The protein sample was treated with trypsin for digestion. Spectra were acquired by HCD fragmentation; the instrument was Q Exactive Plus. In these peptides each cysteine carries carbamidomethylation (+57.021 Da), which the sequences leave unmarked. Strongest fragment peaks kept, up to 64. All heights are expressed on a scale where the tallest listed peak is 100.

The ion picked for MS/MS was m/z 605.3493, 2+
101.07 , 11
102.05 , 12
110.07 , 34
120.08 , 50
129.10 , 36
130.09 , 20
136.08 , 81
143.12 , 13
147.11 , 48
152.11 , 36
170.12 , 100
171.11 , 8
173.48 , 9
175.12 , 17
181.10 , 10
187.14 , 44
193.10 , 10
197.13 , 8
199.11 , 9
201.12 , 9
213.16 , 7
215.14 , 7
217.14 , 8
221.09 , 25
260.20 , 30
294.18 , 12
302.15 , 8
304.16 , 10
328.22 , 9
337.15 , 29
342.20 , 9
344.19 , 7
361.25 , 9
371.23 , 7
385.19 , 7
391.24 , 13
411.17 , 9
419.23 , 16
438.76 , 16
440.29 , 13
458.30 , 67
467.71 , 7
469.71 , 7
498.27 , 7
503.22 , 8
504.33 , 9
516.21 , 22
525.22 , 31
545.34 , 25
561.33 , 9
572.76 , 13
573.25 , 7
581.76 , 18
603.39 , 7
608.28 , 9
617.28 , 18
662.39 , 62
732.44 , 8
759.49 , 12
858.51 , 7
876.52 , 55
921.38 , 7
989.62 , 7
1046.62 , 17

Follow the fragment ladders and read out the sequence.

Precursor: m/z 605.3493; charge: 2+; neutral mass: 1208.684 Da.

y ladder from the C-terminus, baseline water + proton = 19.018:
y1 147.11: +128.09 = K
y2 260.20: +113.09 = L/I
y3 361.25: +101.05 = T
y4 458.30: +97.05 = P
y6 662.39: +204.09 = possibly F + G
y 876.52: +214.13 = possibly L/I + T
y 1046.62: +170.10 = possibly A + V, or G + L/I
Subtracting the last y ion from MH+: 163.07 = Y

Reading, N- to C-terminus: Y(170.10 Da)(214.13 Da)(204.09 Da)PTLK (unresolved stretches are given as masses). L is written for L/I.

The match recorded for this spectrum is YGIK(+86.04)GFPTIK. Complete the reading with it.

170.10 = GI (calculated 170.106)
214.13 = K(+86.04) (calculated 214.132)
204.09 = GF (calculated 204.090)
Peptide mass: 1208.681 Da (calculated).

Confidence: 90%
Marked peaks:
147.11	y1 +K
260.20	y2 +I
361.25	y3 +T
458.30	y4 +P
662.39	y6 +GF
876.52	y7 +K(+86.04)
438.76	y7^2
1046.62	y9 +GI
221.09	b2 +YG
129.10	y1-H2O
130.09	y1-NH3
440.29	y4-H2O
294.18	y5-H2O^2
858.51	y7-H2O
193.10	a2
143.12	int(GI-CO)
171.11	int(GI)
181.10	int(PT-H2O)
187.14	int(TI-CO)
197.13	int(TI-H2O)
199.11	int(PT)
215.14	int(TI)
302.15	int(GFP)
328.22	int(IK(+86.04))
419.23	int(K(+86.04)GF)
120.08	immonium F
136.08	immonium Y